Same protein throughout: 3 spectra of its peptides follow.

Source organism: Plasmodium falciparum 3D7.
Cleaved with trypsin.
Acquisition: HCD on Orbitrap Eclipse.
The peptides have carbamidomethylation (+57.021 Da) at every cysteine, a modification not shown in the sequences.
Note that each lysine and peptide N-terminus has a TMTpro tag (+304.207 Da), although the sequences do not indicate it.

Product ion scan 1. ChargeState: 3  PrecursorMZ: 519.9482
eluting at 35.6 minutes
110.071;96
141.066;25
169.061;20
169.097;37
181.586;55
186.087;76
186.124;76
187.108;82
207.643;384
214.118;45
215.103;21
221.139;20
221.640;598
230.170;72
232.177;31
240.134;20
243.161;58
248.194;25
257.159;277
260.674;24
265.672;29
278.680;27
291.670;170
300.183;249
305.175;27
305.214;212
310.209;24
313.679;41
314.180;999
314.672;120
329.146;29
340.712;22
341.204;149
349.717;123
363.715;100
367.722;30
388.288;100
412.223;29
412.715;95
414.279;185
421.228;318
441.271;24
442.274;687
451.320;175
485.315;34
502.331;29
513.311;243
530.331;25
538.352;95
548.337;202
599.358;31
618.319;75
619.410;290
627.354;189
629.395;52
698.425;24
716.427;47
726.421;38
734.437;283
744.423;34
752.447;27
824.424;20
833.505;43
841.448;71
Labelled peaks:
110.071	Imm-H
186.087	int(AN)
186.124	int(NV-CO)
187.108	int(VD-CO)
214.118	int(NV)
215.103	int(VD)
221.640	b1++
257.159	b2++
260.674	y2-H3PO4++
305.175	b3-H2O++
305.214	cleaved tag
310.209	y3-H3PO4++
314.180	b3++
329.146	int(NVD)
363.715	b4++
367.722	y4-H3PO4++
412.223	b5-H2O++
412.715	b5-NH3++
414.279	a1
421.228	b5++
442.274	b1
451.320	y1
485.315	a2
513.311	b2
599.358	a3
618.319	y2
619.410	y3-H3PO4
627.354	b3
698.425	a4
726.421	b4
734.437	y4-H3PO4
824.424	b5-NH3
833.505	y5-H3PO4
841.448	b5
Candidate: HANVDVS[+79.9663]K
Certainty: secure
Also possible: none

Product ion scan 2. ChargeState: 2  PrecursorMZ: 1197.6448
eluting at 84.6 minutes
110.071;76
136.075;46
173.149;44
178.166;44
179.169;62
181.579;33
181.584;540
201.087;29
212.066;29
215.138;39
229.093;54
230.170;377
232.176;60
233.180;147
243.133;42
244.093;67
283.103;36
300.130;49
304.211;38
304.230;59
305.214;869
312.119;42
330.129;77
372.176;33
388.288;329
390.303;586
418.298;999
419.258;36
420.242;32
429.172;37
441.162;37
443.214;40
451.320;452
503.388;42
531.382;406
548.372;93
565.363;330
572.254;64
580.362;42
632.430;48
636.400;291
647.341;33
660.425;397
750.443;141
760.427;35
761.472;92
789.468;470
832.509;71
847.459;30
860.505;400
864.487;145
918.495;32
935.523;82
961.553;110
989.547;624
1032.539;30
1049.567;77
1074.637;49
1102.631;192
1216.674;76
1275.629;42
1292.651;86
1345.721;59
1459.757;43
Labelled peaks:
201.087	int(EA)
215.138	int(LE-CO)
229.093	int(NN)
243.133	int(LE)
244.093	int(NE)
300.130	int(NAN)
305.214	cleaved tag
312.119	int(EEA-H2O)
330.129	int(EEA)
372.176	int(LEE)
390.303	a1
418.298	b1
429.172	int(NENA)
443.214	int(LEEA)
451.320	y1
503.388	a2
531.382	b2
565.363	y2
632.430	a3
636.400	y3
660.425	b3
750.443	y4
761.472	a4
789.468	b4
832.509	a5
847.459	y5-NH3
860.505	b5
864.487	y5
918.495	y6-NH3
935.523	y6
961.553	a6
989.547	b6
1032.539	y7-NH3
1049.567	y7
1074.637	a7
1102.631	b7
1216.674	b8
1275.629	y9-NH3
1292.651	y9
1345.721	b9
1459.757	b10
Candidate: ILEEAEINENANNANK
Certainty: secure
Also possible: none

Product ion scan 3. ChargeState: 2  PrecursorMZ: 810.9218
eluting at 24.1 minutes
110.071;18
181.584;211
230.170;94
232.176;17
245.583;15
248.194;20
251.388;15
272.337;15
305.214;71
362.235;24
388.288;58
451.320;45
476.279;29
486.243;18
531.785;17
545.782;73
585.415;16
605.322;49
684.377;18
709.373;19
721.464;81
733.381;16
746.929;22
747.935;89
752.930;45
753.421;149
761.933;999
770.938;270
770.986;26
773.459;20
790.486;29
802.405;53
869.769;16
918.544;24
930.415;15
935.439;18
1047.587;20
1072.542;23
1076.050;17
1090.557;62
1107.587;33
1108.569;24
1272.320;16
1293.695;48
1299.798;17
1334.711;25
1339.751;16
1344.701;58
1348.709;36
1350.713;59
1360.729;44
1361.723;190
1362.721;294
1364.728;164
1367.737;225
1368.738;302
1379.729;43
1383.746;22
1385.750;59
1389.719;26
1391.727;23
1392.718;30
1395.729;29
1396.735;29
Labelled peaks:
305.214	cleaved tag
362.235	b1
451.320	y1
476.279	b2
605.322	b3
721.464	y4
733.381	b4
761.933	prec-H3PO4++
790.486	y5-H3PO4
802.405	prec-NH3++
918.544	y6-H3PO4
1047.587	y7-H3PO4
1072.542	b8-H3PO4
Candidate: GNEQS[+79.9663]GGRK
Certainty: secure
Also possible: none

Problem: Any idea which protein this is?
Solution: Chromodomain-helicase-DNA-binding protein 1 homolog, putative (PF3D7_1023900, Q8IJG6).